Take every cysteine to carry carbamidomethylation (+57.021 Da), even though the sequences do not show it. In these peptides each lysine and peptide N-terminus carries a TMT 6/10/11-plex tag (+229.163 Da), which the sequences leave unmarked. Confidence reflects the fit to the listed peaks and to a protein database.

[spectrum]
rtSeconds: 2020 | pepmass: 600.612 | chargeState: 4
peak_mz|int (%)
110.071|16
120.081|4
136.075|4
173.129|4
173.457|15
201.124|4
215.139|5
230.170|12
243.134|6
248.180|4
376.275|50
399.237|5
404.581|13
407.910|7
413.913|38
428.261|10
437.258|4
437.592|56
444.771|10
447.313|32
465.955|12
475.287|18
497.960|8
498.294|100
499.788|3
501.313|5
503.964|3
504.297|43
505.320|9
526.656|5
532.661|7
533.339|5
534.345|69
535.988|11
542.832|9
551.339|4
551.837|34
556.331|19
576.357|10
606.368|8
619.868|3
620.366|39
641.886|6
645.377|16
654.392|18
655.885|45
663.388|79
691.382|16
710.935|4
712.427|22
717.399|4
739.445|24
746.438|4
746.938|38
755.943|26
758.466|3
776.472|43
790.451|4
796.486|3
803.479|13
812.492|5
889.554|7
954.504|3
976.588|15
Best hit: WKDLTHAISILESAK
Probability correct: 0.99
Formula: C102[13C]12H186N23[15N]3O29 | Monoisotopic mass: 2398.4193 Da | Matched intensity: 68% | Backbone bonds with an ion: 12 of 14 | Neutral mass: 2398.419 Da | Order not shown by the fragments: W1-D3
Explained peaks: 110.071 is immonium H, 173.129 is internal IS-CO, 201.124 is internal IS, 215.139 is internal LT, 230.170 is tag ion, 243.134 is internal LE, 376.275 is y1, 413.913 is b6^3+, 437.592 is b7^3+, 444.771 is b3^2+, 447.313 is y2, 475.287 is b8^3+, 501.313 is b4^2+, 504.297 is b9^3+, 534.345 is y3, 542.832 is b5-H2O^2+, 551.837 is b5^2+, 620.366 is b6^2+, 645.377 is y4-H2O, 655.885 is b7^2+, 663.388 is y4, 712.427 is b8^2+, 746.938 is b9-H2O^2+, 755.943 is b9^2+, 758.466 is y5-H2O, 776.472 is y5, 803.479 is b10-H2O^2+, 812.492 is b10^2+, 889.554 is y6, 976.588 is y7

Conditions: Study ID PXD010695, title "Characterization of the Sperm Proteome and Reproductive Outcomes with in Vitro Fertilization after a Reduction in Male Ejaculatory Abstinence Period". Sampled organism(s): Homo sapiens. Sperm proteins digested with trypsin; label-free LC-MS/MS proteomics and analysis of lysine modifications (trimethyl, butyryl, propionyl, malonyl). Conditions of this sample: material: sperm from semen; clinical group: normal. Protease: trypsin. The measurements used Orbitrap Fusion as the mass spectrometer and HCD for fragmentation.